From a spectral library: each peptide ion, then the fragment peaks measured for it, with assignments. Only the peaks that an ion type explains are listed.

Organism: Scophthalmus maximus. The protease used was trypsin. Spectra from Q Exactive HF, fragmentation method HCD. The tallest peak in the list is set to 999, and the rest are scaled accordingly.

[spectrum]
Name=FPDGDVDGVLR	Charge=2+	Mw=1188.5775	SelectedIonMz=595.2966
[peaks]
120.0807 <999> = imm(F)
175.1193 <334> = y1+
217.1330 <216> = a2+
288.2064 <178> = y2+
444.2953 <281> = y4+
521.7631 <983> = y10++
658.3913 <235> = y6+
830.4388 <319> = y8+
945.4672 <760> = y9+
1042.5216 <293> = y10+
Reliability: 0.99

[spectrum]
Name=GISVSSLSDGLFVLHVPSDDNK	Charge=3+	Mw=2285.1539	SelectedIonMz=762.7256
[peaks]
110.0712 <154> = imm(H)
120.0809 <449> = imm(F)
129.1021 <262> = y1-H2O+
143.1178 <999> = a2+
147.1125 <175> = y1+
159.1128 <379> = SV-CO internal
171.1125 <403> = b2+
173.1286 <88> = IS-CO internal
183.1119 <80> = IS-H2O internal
187.1079 <214> = SV internal
201.1231 <126> = IS internal
240.1344 <351> = b3-H2O+
258.1447 <415> = b3+
261.1560 <278> = y2+
339.2037 <198> = b4-H2O+
376.1831 <105> = y3+
675.2939 <905> = y6+
720.8803 <83> = y13++
774.3679 <236> = y7+
778.3891 <127> = y14++
821.9100 <391> = y15++
822.4075 <430> = y15++ isotope
878.4526 <199> = y16++
911.4113 <246> = y8+
913.4608 <104> = y17-NH3++
921.9677 <184> = y17++
922.4640 <296> = y17++ isotope
956.4871 <77> = y18-H2O++
956.9946 <116> = y18-H2O++ isotope
965.4803 <654> = y18++
965.9872 <914> = y18++ isotope
1024.5125 <208> = y9+
1058.5380 <188> = y20++
1059.0441 <304> = y20++ isotope
1123.5625 <169> = y10+
1270.6371 <142> = y11+
Reliability: 0.99

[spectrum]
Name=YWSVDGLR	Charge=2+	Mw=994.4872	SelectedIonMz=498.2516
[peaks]
136.0758 <447> = imm(Y)
159.0917 <95> = imm(W)
175.1192 <56> = y1+
322.1552 <280> = a2+
345.2242 <175> = y3+
350.1496 <121> = b2+
408.2077 <23> = y7-NH3++
416.7198 <14> = y7++
437.1814 <12> = b3+
443.2240 <13> = y4-NH3+
460.2514 <75> = y4+
559.3204 <88> = y5+
628.3370 <24> = y6-H2O+
646.3518 <999> = y6+
814.4183 <13> = y7-H2O+
832.4319 <174> = y7+
Reliability: 0.99

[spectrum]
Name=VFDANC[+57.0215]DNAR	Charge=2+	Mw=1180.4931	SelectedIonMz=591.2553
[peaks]
120.0807 <575> = imm(F)
175.1185 <137> = y1+
219.1493 <581> = a2+
246.1559 <31> = y2+
247.1441 <120> = b2+
263.1024 <42> = FD internal
301.1127 <28> = DAN internal
360.1980 <74> = y3+
375.1542 <65> = y6++
459.6701 <23> = y8-NH3++
468.1845 <41> = y8++
475.2266 <60> = y4+
541.7189 <271> = y9++
635.2574 <113> = y5+
732.2720 <27> = y6-NH3+
749.3000 <316> = y6+
820.3386 <182> = y7+
917.3594 <20> = y8-H2O+
935.3635 <999> = y8+
1082.4344 <98> = y9+
Reliability: 0.99

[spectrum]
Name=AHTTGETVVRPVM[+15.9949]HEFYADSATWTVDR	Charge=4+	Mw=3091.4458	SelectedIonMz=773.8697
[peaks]
110.0716 <151> = imm(H)
120.0809 <77> = imm(F)
136.0759 <92> = imm(Y)
159.0926 <84> = imm(W)
175.1196 <162> = y1+
181.1087 <178> = a2+
209.1035 <999> = b2+
310.1509 <184> = b3+
389.2099 <87> = y3+
490.2630 <345> = y4+
554.6077 <379> = b15+++
603.6299 <262> = b16+++
657.9855 <122> = b17+++
676.3404 <405> = y5+
681.6639 <96> = b18+++
698.3519 <102> = b13++
757.8751 <80> = b14-H2O++
758.3721 <87> = b14-NH3++
769.6169 <200> = precursor-NH3++++
769.8665 <156> = precursor-NH3++++ isotope
777.3880 <453> = y6+
831.4102 <102> = b15++
848.4247 <246> = y7+
904.9352 <72> = b16++
928.4426 <100> = y24+++
935.4554 <290> = y8+
962.1275 <332> = y25+++
1050.4852 <394> = y9+
1121.5223 <393> = y10+
1284.5803 <260> = y11+
1431.6588 <217> = y12+
Reliability: 0.99